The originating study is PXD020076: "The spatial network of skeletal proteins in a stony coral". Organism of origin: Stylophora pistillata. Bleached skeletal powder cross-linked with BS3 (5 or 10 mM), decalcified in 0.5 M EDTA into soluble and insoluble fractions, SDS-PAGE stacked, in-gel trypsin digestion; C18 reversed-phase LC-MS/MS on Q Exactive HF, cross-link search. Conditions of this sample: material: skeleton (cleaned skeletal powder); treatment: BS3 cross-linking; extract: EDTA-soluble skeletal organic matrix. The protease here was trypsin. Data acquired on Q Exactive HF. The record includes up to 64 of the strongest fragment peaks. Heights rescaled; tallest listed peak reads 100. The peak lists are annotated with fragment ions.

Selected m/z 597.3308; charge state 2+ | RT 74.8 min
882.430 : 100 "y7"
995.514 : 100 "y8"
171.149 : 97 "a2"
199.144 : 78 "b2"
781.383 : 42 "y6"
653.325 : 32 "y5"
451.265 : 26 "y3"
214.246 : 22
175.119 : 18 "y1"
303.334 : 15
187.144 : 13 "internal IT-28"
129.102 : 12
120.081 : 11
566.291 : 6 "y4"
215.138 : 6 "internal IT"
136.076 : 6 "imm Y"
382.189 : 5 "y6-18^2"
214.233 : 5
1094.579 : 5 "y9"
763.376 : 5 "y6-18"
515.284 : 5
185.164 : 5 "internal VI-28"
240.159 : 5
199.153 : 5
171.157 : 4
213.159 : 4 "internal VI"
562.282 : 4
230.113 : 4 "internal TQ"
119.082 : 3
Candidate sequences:
1. VVITQSDYIR | firm
PTMs: none; Formula: C53H88N14O17; Theoretical neutral mass: 1192.6452 Da; Explained intensity: 86%; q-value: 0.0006